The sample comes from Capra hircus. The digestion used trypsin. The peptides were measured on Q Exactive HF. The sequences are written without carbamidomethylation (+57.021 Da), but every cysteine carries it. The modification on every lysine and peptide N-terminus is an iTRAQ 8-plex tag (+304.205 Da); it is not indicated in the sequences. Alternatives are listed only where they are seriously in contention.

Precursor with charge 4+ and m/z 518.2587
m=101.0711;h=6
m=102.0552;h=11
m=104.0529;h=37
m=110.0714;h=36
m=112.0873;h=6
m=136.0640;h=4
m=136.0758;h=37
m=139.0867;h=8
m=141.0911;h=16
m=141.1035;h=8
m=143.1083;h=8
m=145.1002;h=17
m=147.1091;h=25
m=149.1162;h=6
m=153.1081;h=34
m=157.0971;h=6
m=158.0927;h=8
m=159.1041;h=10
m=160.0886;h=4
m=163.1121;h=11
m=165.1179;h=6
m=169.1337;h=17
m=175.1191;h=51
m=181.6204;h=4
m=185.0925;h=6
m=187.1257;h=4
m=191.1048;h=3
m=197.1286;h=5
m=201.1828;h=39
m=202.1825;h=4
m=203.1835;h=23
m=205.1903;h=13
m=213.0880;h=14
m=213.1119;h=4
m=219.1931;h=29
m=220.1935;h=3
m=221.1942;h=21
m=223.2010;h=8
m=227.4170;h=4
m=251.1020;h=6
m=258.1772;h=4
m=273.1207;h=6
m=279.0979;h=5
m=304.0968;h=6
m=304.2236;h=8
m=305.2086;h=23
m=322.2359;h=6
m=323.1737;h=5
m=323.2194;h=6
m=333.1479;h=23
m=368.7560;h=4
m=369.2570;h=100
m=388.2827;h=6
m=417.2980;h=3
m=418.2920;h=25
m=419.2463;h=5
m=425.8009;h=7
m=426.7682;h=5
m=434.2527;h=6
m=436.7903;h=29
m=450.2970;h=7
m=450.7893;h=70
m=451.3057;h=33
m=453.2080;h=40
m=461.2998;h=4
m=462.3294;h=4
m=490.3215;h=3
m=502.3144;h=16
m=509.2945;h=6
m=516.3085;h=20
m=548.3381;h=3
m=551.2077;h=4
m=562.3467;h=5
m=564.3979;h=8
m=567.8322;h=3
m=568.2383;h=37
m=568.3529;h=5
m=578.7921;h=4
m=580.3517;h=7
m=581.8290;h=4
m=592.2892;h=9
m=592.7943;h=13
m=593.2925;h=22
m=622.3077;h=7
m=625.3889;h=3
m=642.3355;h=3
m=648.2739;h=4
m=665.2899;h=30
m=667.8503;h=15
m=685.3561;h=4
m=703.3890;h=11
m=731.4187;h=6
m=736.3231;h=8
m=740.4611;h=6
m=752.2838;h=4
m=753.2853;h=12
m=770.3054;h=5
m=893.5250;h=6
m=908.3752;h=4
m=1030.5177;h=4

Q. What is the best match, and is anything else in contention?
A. KYMMGDAPDYDR
Estimated confidence: secure, 99%
Next best: none close

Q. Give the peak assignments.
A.
369.2570 → b1^2
450.7893 → b2^2
175.1191 → y1
453.2080 → y3
568.2383 → y4
136.0758 → immonium Y
104.0529 → immonium M
665.2899 → y5
333.1479 → y5^2
516.3085 → b3^2
667.8503 → b6^2
703.3890 → b7^2
736.3231 → y6
158.0927 → y1-NH3
273.1207 → y2-NH3
112.0873 → immonium R-NH3
304.0968 → internal MGD
551.2077 → y4-NH3
648.2739 → y5-NH3
581.8290 → b4^2
908.3752 → y8